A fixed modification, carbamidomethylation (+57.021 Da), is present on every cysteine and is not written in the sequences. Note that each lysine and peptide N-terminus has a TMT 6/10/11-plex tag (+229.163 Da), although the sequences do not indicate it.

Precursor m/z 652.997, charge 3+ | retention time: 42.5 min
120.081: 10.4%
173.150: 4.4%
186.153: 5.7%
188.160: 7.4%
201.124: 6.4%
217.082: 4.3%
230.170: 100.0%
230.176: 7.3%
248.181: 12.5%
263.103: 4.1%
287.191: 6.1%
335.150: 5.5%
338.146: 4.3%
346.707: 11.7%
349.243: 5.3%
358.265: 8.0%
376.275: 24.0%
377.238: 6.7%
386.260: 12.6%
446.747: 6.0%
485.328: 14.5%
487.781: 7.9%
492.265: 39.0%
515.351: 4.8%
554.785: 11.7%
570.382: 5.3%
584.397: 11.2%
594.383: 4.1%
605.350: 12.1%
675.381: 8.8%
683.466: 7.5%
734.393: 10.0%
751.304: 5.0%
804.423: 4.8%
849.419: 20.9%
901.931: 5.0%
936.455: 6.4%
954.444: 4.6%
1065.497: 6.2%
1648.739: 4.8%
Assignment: FDIEDSEAECRK (very strong)
Modifications: only the fixed ones | Chemical formula: C77[13C]8H135N19[15N]2O29S | Theoretical neutral mass: 1955.9664 Da | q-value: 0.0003 | Observed mass: 1955.969 Da | Order not fixed by the main ion series: A8-E9, C10-R11
Annotated peaks: 230.170 is whole tag, 492.265 is b2+, 376.275 is y1+, 849.419 is b5+, 605.350 is b3+, 346.707 is y3++, 554.785 is y7++, 120.081 is immonium F, 734.393 is b4+, 675.381 is y3-NH3+, 358.265 is y1-H2O+, 377.238 is b1+, 936.455 is b6+, 1065.497 is b7+, 446.747 is y5++, 349.243 is a1+, 515.351 is y2-NH3+, 804.423 is y4-NH3+, 217.082 is int SE

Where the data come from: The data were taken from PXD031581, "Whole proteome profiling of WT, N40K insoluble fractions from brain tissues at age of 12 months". Sampled organism(s): Mus musculus. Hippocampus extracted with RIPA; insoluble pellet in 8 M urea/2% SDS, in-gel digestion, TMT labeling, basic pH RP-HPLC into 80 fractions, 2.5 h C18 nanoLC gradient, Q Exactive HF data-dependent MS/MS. The digestion used trypsin. MS instrument: Q Exactive HF | fragmentation: HCD.